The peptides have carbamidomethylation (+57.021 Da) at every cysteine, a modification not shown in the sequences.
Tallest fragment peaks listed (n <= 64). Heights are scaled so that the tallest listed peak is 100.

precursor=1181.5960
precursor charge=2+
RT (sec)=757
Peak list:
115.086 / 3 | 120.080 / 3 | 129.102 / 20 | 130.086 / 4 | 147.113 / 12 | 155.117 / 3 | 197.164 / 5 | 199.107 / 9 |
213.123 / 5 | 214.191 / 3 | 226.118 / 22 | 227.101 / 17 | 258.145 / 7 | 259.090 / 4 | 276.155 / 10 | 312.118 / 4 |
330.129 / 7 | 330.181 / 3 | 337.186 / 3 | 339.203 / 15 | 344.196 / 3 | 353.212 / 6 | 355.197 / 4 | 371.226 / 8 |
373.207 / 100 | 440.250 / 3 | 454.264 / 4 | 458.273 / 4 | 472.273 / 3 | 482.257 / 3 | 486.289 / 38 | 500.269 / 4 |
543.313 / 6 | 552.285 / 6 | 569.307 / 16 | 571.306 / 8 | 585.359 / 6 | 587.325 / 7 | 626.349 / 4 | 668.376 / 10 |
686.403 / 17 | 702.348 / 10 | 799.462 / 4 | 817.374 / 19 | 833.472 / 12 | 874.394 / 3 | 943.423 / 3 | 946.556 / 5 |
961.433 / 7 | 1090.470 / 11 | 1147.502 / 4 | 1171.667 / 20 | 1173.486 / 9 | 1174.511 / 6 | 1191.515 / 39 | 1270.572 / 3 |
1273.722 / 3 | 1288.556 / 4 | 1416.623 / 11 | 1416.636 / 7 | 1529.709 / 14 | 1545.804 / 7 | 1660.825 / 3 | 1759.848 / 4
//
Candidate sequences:
1. KIEEAMDGSETPQLFTVLPEK: very strong, 99%
Molecular formula: C104H168N24O36S
Theoretical neutral mass: 2361.1774 Da
Bonds covered: 18 of 20
Residues the ladder does not order: K1-E3
Explained peaks:
* 120.080 = imm(F)
* 129.102 = y1-H2O
* 130.086 = y1-NH3
* 147.113 = y1
* 199.107 = internal TP
* 214.191 = a2
* 226.118 = internal PQ
* 227.101 = internal PE
* 258.145 = y2-H2O
* 259.090 = internal EE
* 276.155 = y2
* 312.118 = internal EEA-H2O
* 330.129 = internal EEA
* 339.203 = internal PQL
* 353.212 = b3-H2O
* 355.197 = y3-H2O
* 371.226 = b3
* 373.207 = y3
* 440.250 = internal TPQL
* 472.273 = a4
* 482.257 = b4-H2O
* 486.289 = y4
* 500.269 = b4
* 543.313 = a5
* 571.306 = b5
* 585.359 = y5
* 686.403 = y6
* 702.348 = b6
* 817.374 = b7
* 833.472 = y7
* 874.394 = b8
* 943.423 = b9-H2O
* 946.556 = y8
* 961.433 = b9
* 1090.470 = b10
* 1171.667 = y10
* 1191.515 = b11
* 1270.572 = b12-H2O
* 1288.556 = b12
* 1416.636 = b13
* 1529.709 = b14
* 1545.804 = y14
* 1660.825 = y15

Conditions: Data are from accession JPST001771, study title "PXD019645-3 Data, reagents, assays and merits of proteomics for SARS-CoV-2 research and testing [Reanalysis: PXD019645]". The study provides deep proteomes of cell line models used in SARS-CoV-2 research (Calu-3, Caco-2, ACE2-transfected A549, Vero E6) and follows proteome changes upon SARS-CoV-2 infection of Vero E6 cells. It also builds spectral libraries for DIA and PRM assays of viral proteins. Sample conditions: material: cells. Protein cleavage by trypsin. The spectra were recorded on Orbitrap Fusion Lumos.